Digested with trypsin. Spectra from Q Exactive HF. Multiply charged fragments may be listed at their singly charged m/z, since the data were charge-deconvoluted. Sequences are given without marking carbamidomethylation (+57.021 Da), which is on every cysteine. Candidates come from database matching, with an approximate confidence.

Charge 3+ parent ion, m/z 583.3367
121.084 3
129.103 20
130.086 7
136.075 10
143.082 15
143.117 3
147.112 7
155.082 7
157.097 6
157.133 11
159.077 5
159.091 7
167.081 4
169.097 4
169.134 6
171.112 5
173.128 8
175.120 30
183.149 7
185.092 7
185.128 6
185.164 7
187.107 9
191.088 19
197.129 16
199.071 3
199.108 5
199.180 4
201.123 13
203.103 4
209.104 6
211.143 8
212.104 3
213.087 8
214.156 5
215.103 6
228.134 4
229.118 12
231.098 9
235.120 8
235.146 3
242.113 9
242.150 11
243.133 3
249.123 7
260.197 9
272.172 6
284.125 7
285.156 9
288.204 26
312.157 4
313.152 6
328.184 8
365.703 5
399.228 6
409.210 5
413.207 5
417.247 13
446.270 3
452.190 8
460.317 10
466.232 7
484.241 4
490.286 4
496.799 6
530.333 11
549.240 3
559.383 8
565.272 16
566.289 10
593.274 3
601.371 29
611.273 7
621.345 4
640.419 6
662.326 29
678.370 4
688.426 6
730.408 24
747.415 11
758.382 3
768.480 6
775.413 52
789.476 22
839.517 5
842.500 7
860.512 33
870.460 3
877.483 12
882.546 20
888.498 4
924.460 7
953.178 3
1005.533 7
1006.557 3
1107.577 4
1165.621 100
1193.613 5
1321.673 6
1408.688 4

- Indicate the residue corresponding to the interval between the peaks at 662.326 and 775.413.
  They sit 113.087 apart, and that matches leucine or isoleucine (L/I) (residue mass 113.084).

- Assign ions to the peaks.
  147.112 = y1 +K | 260.197 = y2 +L | 460.317 = y4 +TV | 559.383 = y5 +V | 688.426 = y6 +E | 789.476 = y7 +T | 860.512 = y8 +A | 211.143 = b2 +LP | 490.286 = b5 +HAA | 662.326 = b7 +GD | 775.413 = b8 +L | 888.498 = b9 +I | 129.103 = y1-H2O | 130.086 = y1-NH3 | 842.500 = y8-H2O | 183.149 = a2 | 747.415 = a8 | 399.228 = int(GDLI) | 549.240 = int(PHAAGD)

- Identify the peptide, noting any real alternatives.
  LPHAAGDLIATEVTVLK (near certain)

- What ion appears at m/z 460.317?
  The ion at m/z 460.317 is y4, corresponding to the last 4 residues (TVLK), charge 1+.